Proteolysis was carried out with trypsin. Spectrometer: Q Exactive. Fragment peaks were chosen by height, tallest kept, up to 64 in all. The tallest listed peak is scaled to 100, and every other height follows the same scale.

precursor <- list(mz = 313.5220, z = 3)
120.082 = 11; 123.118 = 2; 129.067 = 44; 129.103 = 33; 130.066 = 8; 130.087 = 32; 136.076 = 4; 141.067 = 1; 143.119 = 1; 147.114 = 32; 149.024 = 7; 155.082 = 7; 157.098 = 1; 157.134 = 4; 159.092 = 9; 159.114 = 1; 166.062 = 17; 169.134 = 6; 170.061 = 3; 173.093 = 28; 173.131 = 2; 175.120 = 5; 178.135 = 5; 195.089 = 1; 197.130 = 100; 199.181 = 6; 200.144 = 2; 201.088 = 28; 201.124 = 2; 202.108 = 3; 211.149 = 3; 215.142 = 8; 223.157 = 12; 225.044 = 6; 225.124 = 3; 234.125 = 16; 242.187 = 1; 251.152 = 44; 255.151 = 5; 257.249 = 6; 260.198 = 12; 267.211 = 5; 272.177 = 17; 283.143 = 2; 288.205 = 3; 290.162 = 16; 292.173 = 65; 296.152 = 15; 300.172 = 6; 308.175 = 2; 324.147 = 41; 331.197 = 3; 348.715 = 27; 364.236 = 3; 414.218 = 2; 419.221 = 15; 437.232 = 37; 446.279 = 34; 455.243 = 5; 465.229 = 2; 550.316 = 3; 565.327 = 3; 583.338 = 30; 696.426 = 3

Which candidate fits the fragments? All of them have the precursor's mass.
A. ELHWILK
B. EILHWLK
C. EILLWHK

Result: B, EILHWLK. Matched b and y ions stand at 4 for A, 7 for B and 5 for C.

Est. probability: 0.99
Peak annotations: y1-H2O at 129.103, y1-NH3 at 130.087, y1 at 147.114, imm W at 159.092, a2 at 215.142, b2-H2O at 225.124, y2-H2O at 242.187, y2 at 260.198, y4++ at 292.173, y5++ at 348.715, ILH internal at 364.236, LHW internal at 437.232, y3 at 446.279, ILHW internal at 550.316, y4-H2O at 565.327, y4 at 583.338, y5 at 696.426